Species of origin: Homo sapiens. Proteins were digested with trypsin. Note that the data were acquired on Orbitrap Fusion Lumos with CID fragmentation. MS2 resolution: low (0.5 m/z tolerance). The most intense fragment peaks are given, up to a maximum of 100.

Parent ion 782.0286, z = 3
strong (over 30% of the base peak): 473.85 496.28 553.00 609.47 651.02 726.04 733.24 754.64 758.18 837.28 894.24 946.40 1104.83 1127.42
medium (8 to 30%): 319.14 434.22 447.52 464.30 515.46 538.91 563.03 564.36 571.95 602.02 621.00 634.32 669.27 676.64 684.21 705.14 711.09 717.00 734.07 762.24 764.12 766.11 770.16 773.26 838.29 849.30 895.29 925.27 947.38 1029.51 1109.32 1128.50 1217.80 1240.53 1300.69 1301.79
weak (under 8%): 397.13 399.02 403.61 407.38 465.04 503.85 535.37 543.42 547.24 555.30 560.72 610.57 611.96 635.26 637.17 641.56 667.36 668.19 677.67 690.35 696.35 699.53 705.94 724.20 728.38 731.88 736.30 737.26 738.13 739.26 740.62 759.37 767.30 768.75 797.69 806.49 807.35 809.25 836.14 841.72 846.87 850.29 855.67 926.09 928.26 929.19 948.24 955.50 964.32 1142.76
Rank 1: [TMT6plex]-S[Phospho]PSGGAAGPLLT[Phospho]PSQSLDGSR (good, 90%); or [TMT6plex]-SPS[Phospho]GGAAGPLLT[Phospho]PSQSLDGSR (speculative, 10%)
Same sequence; the site is what is uncertain.
Mods: a TMT 6/10/11-plex tag on the N-terminus, phosphorylation on S1 and phosphorylation on T12
Mass error: -3.1 ppm
Backbone bonds with an ion: 14 of 20
Taxon: Homo sapiens
Neutral mass: 2343.064 Da
Order taken from the database: P2-A6, G19-R21
Interpreted peaks for the first candidate:
mz,ion
319.14,y3
397.13,b1
434.22,y4
473.85,y9++
496.28,b9++
503.85,b10-H3PO4++
515.46,y10-H3PO4++
547.24,y5
553.00,b10++
564.36,y10++
571.95,y11-H3PO4++
609.47,b11++
621.00,y11++
634.32,y6
635.26,y6 isotope
651.02,b12-H3PO4++
717.00,y13-H2O++
726.04,y13++
754.64,y14++
762.24,y7
766.11,b6
767.30,b6 isotope
837.28,b7
838.29,b7 isotope
849.30,y8
894.24,b8
895.29,b8 isotope
946.40,y9
947.38,y9 isotope
1029.51,y10-H3PO4
1127.42,y10
1128.50,y10 isotope
1240.53,y11
1300.69,b12-H3PO4
1301.79,b12-H3PO4 isotope